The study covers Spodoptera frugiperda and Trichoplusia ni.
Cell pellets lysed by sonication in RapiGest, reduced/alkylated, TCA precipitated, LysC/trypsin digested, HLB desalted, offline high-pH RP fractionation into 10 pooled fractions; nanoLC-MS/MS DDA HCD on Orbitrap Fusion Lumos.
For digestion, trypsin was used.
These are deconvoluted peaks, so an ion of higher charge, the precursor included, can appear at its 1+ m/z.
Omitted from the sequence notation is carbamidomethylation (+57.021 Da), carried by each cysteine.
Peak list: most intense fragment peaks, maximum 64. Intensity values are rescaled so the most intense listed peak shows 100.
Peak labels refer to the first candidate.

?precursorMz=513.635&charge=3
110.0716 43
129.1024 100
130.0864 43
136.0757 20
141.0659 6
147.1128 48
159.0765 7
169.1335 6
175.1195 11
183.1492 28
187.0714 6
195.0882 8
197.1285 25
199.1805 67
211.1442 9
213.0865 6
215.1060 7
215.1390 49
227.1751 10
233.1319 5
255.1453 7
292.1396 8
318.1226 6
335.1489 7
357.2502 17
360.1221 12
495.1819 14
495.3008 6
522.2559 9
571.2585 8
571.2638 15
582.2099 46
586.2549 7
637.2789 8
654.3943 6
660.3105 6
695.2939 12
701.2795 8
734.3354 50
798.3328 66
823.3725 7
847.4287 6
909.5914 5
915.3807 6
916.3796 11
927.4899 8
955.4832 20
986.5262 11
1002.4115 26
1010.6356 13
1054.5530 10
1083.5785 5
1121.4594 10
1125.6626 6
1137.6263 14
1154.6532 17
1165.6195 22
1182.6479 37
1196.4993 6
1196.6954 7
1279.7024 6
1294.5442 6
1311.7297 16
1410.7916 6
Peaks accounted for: 129.10 -> y_1-H2O; 130.09 -> y_1-NH3; 147.11 -> y_1; 211.14 -> b_2-NH3; 357.25 -> y_3; 909.59 -> y_8; 986.53 -> b_9; 1010.64 -> y_9; 1083.58 -> b_10; 1125.66 -> y_10; 1154.65 -> a_11; 1165.62 -> b_11-NH3; 1182.65 -> b_11; 1196.70 -> y_11; 1279.70 -> b_12; 1311.73 -> y_12; 1410.79 -> y_13
Peptide matches:
1) KVDADTSLRPVPIK	0.99
Mods: none
Molecular formula: C68H119N19O21
Calculated monoisotopic mass: 1537.8828 Da
Explained intensity: 33%
Bond coverage: 11 of 13
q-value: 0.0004
Stretches of unproven order: S7-R9